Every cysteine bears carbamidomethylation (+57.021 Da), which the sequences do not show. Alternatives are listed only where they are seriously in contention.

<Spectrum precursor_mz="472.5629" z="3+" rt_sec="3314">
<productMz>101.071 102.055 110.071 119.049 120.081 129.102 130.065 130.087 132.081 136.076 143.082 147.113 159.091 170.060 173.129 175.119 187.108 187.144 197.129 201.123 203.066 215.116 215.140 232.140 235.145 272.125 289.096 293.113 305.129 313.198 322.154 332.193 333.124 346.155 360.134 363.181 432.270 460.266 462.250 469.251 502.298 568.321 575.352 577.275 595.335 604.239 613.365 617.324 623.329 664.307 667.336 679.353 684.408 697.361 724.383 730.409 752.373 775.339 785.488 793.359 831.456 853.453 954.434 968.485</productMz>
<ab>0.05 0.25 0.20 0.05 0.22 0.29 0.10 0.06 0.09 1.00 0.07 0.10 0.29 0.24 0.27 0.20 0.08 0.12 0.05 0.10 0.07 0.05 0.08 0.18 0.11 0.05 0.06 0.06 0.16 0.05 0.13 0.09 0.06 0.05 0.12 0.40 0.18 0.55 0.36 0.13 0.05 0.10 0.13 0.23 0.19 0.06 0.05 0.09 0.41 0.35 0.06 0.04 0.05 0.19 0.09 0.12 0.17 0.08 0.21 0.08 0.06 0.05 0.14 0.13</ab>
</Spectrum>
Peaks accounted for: 102.055 -> imm E | 120.081 -> b(2)-NH3++ | 136.076 -> imm Y | 175.119 -> y(1) | 203.066 -> internal-SD | 215.116 -> y(2)-NH3 | 232.140 -> y(2) | 293.113 -> internal-YE | 313.198 -> b(3) | 346.155 -> y(3)-NH3 | 363.181 -> y(3) | 432.270 -> a(4) | 460.266 -> b(4) | 462.250 -> y(4) | 577.275 -> y(5) | 595.335 -> a(5) | 623.329 -> b(5) | 664.307 -> y(6) | 724.383 -> a(6) | 752.373 -> b(6) | 775.339 -> y(7)-H2O | 954.434 -> b(8)
Assignment: RVGFYESDVMGR 99%
Calculated monoisotopic mass: 1414.6663 Da; Mass error: +0.4 ppm; Explained intensity: 53%; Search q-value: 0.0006; Termini: one end was not made by the enzyme; Residues whose order the peaks leave open: R1-G3

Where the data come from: Origin (species): Homo sapiens. Sample conditions: material: wound fluid; clinical group: fingertip amputation wound; treatment: silicone finger cap. The peptides come from proteins digested with trypsin. Instrument used: Q Exactive HF.